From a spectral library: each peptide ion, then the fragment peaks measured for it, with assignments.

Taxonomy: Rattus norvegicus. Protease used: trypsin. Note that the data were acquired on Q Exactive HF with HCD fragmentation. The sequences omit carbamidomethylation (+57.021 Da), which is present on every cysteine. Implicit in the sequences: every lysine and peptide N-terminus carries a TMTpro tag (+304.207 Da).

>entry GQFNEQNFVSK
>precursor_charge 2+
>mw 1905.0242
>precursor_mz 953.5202
m/e Intensity label
120.081 233 imm(F)
173.150 109
175.119 200
211.042 590
212.103 140
230.170 979
232.177 189
233.180 399
304.025 401
305.214 857 intact tag
323.225 111
325.187 109
347.203 293
362.236 569 b1
379.262 140
388.288 263
390.177 81 QFN internal
406.262 169
418.300 86
419.257 182
434.257 165
451.320 915 y1
462.300 392 a2
490.294 743 b2
502.194 81
506.273 215
519.219 80 QFNE internal
538.352 999 y2
542.256 89
548.281 148
548.372 157
549.284 874
550.390 78
559.282 88
561.368 78
565.363 83
589.363 86
609.369 343 a3
637.363 435 b3
637.420 376 y3
652.395 202
751.406 496 b4
760.379 160
784.488 193 y4
812.426 102
845.468 194
852.452 205 a5
872.457 78
873.463 319
880.449 435 b5
898.529 164 y5
934.543 88
935.550 466
972.531 224
1008.507 249 b6
1094.559 109 a7
1105.522 89 b7-NH3
1122.553 353 b7
1123.540 76
1224.593 83
1241.619 206 a8
1269.615 192 b8
1745.877 79
1749.896 125
END
Reliability: 99%

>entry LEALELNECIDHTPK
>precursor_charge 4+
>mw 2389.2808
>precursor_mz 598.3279
m/e Intensity label
120.081 100
136.076 249
157.134 32
175.119 61
183.113 35
197.128 51
215.139 70 LE-CO internal
225.098 37 DH-CO internal
225.123 36 LE-H2O internal
226.082 45 NE-H2O internal
228.134 44 LN internal
230.170 112
233.180 57
239.114 64 HT internal
243.134 62 LE internal
244.093 72 NE internal
246.127 45
253.093 99 DH internal
274.690 52 y2^2+
304.023 35
305.214 178 intact tag
313.114 43
322.187 100
323.225 67
336.130 31 DHT-H2O internal
339.166 38 ELN-H2O internal
354.141 36 DHT internal
357.176 42 ELN internal
384.738 70 y4-H2O^2+
388.288 79
389.149 39 CID internal
390.303 109 a1
392.245 37
404.123 73 NEC internal
418.298 305 b1
433.273 83
451.320 305 y1
463.283 31
519.346 77 a2
532.341 123
546.337 46
547.341 714 b2
547.369 43
548.372 856 y2
590.383 110 a3
609.244 29
617.375 62
618.378 999 b3
627.256 31
631.410 63 y3-H2O
649.420 115 y3
703.467 66 a4
731.462 317 b4
746.437 51
768.468 30 y4-H2O
769.294 31
786.479 32 y4
815.458 39
832.509 36 a5
833.469 37
835.431 31
860.504 260 b5
870.341 30
901.506 35 y5
END
Reliability: 99%

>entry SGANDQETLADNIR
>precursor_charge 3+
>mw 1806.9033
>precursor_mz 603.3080
m/e Intensity label
120.081 87
136.076 56
158.092 134 y1-NH3
167.081 55
175.119 650 y1
185.056 56
187.071 60 AD internal
187.144 252 TL-CO internal
195.076 56
200.139 113 NI-CO internal
207.643 109
212.066 98
213.087 121
215.139 74 TL internal
221.640 174
228.134 71 NI internal
230.077 285 ND internal
230.170 108
241.082 127
244.093 128 DQ internal
250.151 132
258.108 56 QE internal
271.176 103 y2-NH3
283.103 60
284.087 96
288.203 128 y2
300.674 108
301.114 211 AND internal
304.024 84
305.214 186 intact tag
314.672 203
323.098 63
341.109 73
364.251 64 a1
366.185 111
368.192 66
374.235 59
375.191 192
385.219 188 y3-NH3
386.203 55
392.246 407 b1
402.246 772 y3
431.257 243 b2-H2O
442.273 81
449.268 999 b2
492.310 310 a3
517.273 336 y4
520.305 938 b3
545.304 80
588.310 830 y5
600.342 61
606.353 90 a4
628.337 206
634.348 527 b4
701.394 371 y6
732.347 79 b5-NH3
749.374 359 b5
793.394 69
802.442 485 y7
877.433 76 b6
913.474 98 y8-H2O
931.484 148 y8
940.462 77
1045.545 65
END
Reliability: 99%

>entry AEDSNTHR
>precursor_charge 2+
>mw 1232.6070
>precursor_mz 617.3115
m/e Intensity label
121.088 45
154.025 45
154.674 39
155.093 48
158.093 175 y1-NH3
175.119 983 y1
175.747 39
180.088 42
210.358 634
212.775 47
226.700 48
230.170 83
239.114 111 TH internal
242.428 40
252.146 141
261.574 41
272.452 45
286.501 43
295.151 179 y2-NH3
304.021 183
304.032 153
309.462 47
312.178 183 y2
314.799 43
321.209 999
321.220 42
324.192 62
348.256 51 a1
376.252 75 b1
379.911 43
382.701 46
396.199 75 y3-NH3
401.051 44
412.193 49
413.226 76 y3
489.421 41
505.294 55 b2
510.242 98 y4-NH3
536.821 45
554.269 62
596.289 117 y5-H2O
597.274 95 y5-NH3
614.301 900 y5
620.321 174 b3
729.326 152 y6
765.544 49
793.401 54 a5
801.847 41
821.395 95 b5
833.649 42
905.377 67
922.442 72 b6
1042.457 55
1055.452 72
1056.456 81
1059.461 71
1060.469 94
1061.472 182
1072.477 145
1073.482 237
1076.489 191
1077.492 251
1078.498 325
1103.475 45
END
Reliability: 99%

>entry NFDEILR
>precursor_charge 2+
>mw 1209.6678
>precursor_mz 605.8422
m/e Intensity label
120.081 234 imm(F)
156.113 130
157.109 25 y1-H2O
158.093 200 y1-NH3
175.119 999 y1
190.095 32
199.181 54 IL-CO internal
215.139 68 EI-CO internal
227.175 36 IL internal
228.171 39
230.170 85
233.180 37
241.095 30
243.134 69 EI internal
245.077 88 DE internal
262.119 49
263.103 93 FD internal
271.177 229 y2-NH3
288.203 121 y2
304.030 40
305.215 68 intact tag
358.161 43 DEI internal
377.146 30
384.261 34 y3-NH3
391.263 29 a1
392.146 127 FDE internal
401.287 279 y3
418.299 41
419.258 165 b1
451.320 55
477.235 30
505.230 39 FDEI internal
506.188 35
512.320 78 y4-H2O
513.303 26 y4-NH3
530.330 899 y4
538.331 37 a2
566.327 96 b2
595.374 26
628.331 57 y5-NH3
633.390 30
645.358 66 y5
661.385 130
681.353 349 b3
782.402 130 a4
792.426 58 y6
808.454 55
810.396 428 b4
889.443 49
895.487 36 a5
906.468 36
923.480 63 b5
963.488 41
981.513 47
1032.514 107
1035.524 47
1036.524 80
1037.530 80
1038.533 104
1049.540 213
1050.539 347
1053.551 206
1054.554 269
1055.557 315
END
Reliability: 99%